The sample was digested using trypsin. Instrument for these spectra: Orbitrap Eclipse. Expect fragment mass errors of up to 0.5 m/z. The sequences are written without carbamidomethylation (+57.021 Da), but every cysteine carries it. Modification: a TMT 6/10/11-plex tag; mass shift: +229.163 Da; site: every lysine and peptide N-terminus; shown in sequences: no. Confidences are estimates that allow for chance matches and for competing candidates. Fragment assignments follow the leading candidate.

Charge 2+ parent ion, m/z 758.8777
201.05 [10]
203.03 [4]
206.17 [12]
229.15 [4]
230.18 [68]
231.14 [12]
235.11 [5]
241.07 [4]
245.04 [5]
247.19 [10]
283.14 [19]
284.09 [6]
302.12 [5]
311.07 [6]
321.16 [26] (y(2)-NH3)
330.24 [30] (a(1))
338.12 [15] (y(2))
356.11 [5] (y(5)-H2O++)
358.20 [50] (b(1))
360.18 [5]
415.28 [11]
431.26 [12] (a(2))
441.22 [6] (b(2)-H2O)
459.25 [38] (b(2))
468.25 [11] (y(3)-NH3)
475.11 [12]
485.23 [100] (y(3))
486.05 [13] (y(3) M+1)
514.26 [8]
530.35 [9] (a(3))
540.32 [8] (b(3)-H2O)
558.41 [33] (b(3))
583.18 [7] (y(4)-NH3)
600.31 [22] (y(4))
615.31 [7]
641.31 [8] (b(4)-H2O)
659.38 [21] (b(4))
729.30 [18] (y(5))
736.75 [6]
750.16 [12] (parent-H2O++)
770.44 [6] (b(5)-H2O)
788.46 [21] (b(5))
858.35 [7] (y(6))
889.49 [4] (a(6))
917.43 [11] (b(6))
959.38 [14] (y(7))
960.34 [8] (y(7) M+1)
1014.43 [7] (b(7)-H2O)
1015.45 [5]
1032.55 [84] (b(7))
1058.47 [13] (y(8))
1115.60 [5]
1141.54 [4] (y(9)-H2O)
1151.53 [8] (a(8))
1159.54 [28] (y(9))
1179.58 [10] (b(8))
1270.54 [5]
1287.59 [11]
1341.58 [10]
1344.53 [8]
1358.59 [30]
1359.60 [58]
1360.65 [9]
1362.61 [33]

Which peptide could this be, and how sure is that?
QTVTEEDFYR
Match confidence: very strong